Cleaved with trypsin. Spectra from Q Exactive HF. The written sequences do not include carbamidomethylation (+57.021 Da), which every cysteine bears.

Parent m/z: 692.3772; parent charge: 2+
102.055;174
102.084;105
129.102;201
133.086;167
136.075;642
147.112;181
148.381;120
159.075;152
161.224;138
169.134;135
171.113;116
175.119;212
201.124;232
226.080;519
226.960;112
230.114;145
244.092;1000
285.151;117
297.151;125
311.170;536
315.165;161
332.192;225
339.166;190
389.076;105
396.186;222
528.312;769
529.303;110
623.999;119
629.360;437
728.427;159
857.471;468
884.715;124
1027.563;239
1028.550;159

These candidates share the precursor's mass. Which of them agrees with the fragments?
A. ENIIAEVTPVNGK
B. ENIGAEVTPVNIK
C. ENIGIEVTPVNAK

C

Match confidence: very high, 99%
Assigned peaks: 102.055 a_1; 129.102 y_1-H2O; 147.112 y_1; 171.113 internal IG; 201.124 y_2-NH3; 226.080 b_2-H2O; 244.092 b_2; 311.170 internal PVN; 315.165 y_3-NH3; 332.192 y_3; 339.166 b_3-H2O; 396.186 b_4-H2O; 528.312 y_5; 629.360 y_6; 728.427 y_7; 857.471 y_8